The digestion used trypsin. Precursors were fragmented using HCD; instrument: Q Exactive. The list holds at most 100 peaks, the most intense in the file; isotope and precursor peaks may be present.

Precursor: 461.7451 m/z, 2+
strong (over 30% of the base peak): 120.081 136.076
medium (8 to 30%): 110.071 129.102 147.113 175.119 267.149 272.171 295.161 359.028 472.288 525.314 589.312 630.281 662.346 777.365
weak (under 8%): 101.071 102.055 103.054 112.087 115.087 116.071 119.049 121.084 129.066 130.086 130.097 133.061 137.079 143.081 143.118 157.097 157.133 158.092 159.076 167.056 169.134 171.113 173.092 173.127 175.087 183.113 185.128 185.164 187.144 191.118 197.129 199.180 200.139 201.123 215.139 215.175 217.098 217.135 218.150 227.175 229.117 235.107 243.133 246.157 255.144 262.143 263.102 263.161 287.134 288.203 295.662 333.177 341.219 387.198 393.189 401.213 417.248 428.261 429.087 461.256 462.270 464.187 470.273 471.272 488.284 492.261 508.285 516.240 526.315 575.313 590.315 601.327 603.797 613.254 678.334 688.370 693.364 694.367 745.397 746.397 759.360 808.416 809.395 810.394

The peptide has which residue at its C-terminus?
R, that is, arginine.

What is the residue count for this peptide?
Residue count: 8.

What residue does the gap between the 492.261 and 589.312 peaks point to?
The residue matching the gap of 97.051 is proline (P), residue mass 97.053.

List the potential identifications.
LGYPVM(+15.99)AR
Confidence in the match: secure
Alternatives: none close

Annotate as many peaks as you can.
y1 (175.119) | y2 (246.157) | y3 (393.189) | y4 (492.261) | y5 (589.312) | y5^2+ (295.161) | y7 (809.395) | b2 (171.113) | y1-NH3 (158.092) | y4-CH4SO (428.261) | y5-CH4SO (525.314) | y5-CH4SO^2+ (263.161) | y7-CH4SO (745.397) | a2 (143.118) | immonium R-NH3 (112.087) | immonium Y (136.076) | immonium Y isotope (137.079) | y5^2+ isotope (295.662) | y5-CH4SO isotope (526.315) | y5 isotope (590.315) | y7-CH4SO isotope (746.397) | y7 isotope (810.394)

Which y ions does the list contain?
y1, y2, y3, y4, y5 and y7.

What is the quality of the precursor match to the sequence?
m/z (calc) = 461.7444; error = +1.5 ppm.

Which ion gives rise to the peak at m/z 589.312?
m/z 589.312 represents y5, namely the last 5 residues (PVMAR), charge 1+.